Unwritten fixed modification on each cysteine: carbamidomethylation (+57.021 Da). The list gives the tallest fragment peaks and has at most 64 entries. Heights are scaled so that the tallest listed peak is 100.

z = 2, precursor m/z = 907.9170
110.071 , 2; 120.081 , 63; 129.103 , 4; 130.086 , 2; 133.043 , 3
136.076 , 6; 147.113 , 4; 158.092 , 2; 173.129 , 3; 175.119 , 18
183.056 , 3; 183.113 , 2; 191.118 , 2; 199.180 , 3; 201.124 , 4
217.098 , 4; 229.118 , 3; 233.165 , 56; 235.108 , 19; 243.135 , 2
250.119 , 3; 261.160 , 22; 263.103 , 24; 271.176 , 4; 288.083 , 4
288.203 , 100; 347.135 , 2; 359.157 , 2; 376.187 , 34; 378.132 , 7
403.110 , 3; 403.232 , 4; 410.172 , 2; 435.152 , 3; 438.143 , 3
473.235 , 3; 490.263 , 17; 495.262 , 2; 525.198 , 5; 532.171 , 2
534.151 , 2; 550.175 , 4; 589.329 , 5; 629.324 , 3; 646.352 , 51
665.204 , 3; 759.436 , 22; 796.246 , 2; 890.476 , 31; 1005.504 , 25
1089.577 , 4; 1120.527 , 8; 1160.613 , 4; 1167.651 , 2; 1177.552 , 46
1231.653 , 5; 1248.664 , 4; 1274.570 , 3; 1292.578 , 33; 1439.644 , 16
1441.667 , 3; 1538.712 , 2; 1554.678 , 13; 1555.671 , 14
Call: IFDFDGDDMIGVSDLR
P(correct): 0.99
Lower-ranked matches: -
PTMs: none; Chemical formula: C79H119N19O28S; Monoisotopic mass: 1813.8193 Da; Matched intensity: 89%; Backbone bonds with an ion: 14 of 15; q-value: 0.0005; Measured neutral mass: 1813.819 Da
Assigned peaks: {"y1": 175.119, "y2": 288.203, "y3": 403.232, "y4": 490.263, "y5": 589.329, "y6": 646.352, "y7": 759.436, "y8": 890.476, "y9": 1005.504, "y10": 1120.527, "y11": 1177.552, "y12": 1292.578, "y13": 1439.644, "y14": 1554.678, "b2": 261.160, "b3": 376.187, "y1-NH3": 158.092, "y2-NH3": 271.176, "y4-NH3": 473.235, "y6-NH3": 629.324, "y12-H2O": 1274.570, "a2": 233.165, "int DL-CO": 201.124, "int DL": 229.118, "int FD-CO": 235.108, "int FD": 263.103, "int DGD": 288.083, "int GVSD": 359.157, "int DFD": 378.132, "int DGDD": 403.110, "int FDF": 410.172, "int DFDG": 435.152, "int FDFD": 525.198, "Imm-F": 120.081, "y14 M+1": 1555.671}

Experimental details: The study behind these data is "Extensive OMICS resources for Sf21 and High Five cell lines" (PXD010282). The study's record names Spodoptera frugiperda and Trichoplusia ni. Recorded for this sample: strain: Sf21; material: cells; extract: tryptic peptides, high pH reversed-phase prefractionated; method: MaxQuant Andromeda peak list, HCD FTMS. Protease for the digest: trypsin. Processing: isotope clusters collapsed and converted to charge 1; other peaks left as measured.